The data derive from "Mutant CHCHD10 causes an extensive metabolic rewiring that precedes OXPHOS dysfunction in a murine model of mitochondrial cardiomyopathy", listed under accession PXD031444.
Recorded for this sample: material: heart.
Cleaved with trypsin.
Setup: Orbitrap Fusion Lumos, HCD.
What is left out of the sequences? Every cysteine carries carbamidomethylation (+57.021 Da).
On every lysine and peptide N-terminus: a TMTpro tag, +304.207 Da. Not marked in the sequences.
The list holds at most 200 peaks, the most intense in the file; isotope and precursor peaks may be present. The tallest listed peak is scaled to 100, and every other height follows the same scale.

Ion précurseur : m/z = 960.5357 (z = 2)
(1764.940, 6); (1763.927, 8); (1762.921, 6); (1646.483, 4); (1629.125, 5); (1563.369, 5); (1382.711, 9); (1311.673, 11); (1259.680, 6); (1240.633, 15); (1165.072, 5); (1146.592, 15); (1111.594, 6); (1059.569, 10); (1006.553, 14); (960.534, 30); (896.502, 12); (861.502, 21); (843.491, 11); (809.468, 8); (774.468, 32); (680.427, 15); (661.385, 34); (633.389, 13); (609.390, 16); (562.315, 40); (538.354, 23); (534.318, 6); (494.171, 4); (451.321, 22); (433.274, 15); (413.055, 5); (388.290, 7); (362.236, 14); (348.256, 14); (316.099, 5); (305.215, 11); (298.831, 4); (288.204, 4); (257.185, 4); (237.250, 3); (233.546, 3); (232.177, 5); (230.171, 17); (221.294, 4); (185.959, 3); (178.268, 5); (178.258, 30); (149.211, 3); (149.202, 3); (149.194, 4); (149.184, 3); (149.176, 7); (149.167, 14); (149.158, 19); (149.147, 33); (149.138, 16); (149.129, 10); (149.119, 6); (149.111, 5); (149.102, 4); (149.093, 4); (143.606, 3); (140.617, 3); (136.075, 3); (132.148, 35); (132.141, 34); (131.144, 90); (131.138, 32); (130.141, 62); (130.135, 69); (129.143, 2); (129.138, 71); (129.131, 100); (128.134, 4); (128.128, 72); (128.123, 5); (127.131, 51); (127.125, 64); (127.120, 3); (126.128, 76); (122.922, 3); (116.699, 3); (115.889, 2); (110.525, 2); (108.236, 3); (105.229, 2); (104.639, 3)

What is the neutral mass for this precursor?
Computed: 1919.057 Da. Method: (m/z − 1.00728) × 2.

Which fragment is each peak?
451.321 (y1) | 538.354 (y2) | 609.390 (y3) | 680.427 (y4) | 809.468 (y5) | 896.502 (y6) | 1059.569 (y7) | 1146.592 (y8) | 1259.680 (y9) | 362.236 (b1) | 433.274 (b2) | 562.315 (b3) | 661.385 (b4) | 774.468 (b5) | 861.502 (b6) | 1111.594 (b8) | 1240.633 (b9) | 1311.673 (b10) | 1382.711 (b11) | 843.491 (b6-H2O) | 1006.553 (b7-H2O) | 534.318 (a3) | 633.389 (a4) | 960.534 (p²⁺) | 136.075 (Y immonium) | 305.215 (tag ion) | 126.128 (tag reporter) | 127.120 (tag reporter) | 127.125 (tag reporter) | 127.131 (tag reporter) | 128.123 (tag reporter) | 128.128 (tag reporter) | 128.134 (tag reporter) | 129.131 (tag reporter) | 129.138 (tag reporter) | 129.143 (tag reporter) | 130.135 (tag reporter) | 130.141 (tag reporter) | 131.138 (tag reporter) | 131.144 (tag reporter) | 132.141 (tag reporter) | 132.148 (tag reporter)

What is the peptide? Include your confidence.
GAEVLSYSEAASK
Probability: 0.99

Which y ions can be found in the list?
y1, y2, y3, y4, y5, y6, y7, y8 and y9.

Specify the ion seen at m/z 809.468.
At m/z 809.468: y5, corresponding to the last 5 residues (EAASK), charge 1+.

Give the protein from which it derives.
Metalloreductase STEAP4 (Steap4, Q923B6), residues 61 to 73.